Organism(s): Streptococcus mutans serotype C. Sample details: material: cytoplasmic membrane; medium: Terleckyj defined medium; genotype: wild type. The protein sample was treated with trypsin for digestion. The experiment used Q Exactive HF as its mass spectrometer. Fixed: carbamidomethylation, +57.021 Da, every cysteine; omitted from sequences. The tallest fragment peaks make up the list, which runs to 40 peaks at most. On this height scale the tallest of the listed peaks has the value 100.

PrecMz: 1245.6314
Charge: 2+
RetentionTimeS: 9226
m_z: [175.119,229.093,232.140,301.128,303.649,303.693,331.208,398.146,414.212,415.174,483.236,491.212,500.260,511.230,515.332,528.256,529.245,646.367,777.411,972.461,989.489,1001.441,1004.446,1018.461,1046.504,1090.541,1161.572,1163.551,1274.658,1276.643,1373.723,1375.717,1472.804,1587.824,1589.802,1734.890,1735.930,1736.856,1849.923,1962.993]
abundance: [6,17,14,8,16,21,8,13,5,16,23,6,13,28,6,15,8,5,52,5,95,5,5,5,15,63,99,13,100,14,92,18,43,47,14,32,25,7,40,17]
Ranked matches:
1. INGGWLDFDVVIATPDMMAIVGR [0.99]
PTMs: none | Formula: C112H176N28O32S2 | Monoisotopic mass: 2489.2447 Da | Mass error: +1.4 ppm | Share of listed intensity explained: 81% | Bond coverage: 16 of 22 | Measured neutral mass: 2489.248 Da
Labelled peaks:
mz,ion
175.119,y1
229.093,NGG internal
232.140,y2
301.128,GGW internal
331.208,y3
414.212,GGWL internal
415.174,NGGW internal
491.212,LDFD internal
500.260,a5
511.230,b5-NH3
515.332,y5
528.256,b5
646.367,y6
777.411,y7
972.461,y9-NH3
989.489,y9
1001.441,b9-NH3
1018.461,b9
1090.541,y10
1161.572,y11
1274.658,y12
1373.723,y13
1472.804,y14
1587.824,y15
1734.890,y16
1849.923,y17
1962.993,y18